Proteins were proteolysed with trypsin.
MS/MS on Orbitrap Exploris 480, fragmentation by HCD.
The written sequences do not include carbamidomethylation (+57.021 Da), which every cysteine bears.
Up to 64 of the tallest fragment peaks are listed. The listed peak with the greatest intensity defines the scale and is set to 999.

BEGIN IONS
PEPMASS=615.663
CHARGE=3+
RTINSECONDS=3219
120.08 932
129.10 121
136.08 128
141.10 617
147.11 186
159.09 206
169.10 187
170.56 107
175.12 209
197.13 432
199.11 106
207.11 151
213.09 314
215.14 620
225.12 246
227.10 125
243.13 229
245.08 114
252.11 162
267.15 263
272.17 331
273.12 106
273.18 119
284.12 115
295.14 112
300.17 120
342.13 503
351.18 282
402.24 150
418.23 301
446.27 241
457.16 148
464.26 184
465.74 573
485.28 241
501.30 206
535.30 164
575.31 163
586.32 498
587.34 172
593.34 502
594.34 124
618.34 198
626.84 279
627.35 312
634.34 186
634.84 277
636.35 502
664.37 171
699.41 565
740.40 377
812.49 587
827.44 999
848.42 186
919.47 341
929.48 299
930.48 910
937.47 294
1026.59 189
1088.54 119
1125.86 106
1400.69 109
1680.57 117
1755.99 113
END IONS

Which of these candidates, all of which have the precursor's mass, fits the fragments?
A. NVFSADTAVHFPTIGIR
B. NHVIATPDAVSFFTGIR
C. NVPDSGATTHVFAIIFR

Best fit: B

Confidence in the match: 0.99
Peak assignments: 120.08: imm. F; 175.12: y1; 252.11: b2; 284.12: int(PDA); 351.18: b3; 446.27: y4; 464.26: b4; 535.30: b5; 593.34: y5; 618.34: b6-H2O; 636.35: b6; 740.40: y6; 827.44: y7; 848.42: b8; 919.47: b9; 1088.54: b11-NH3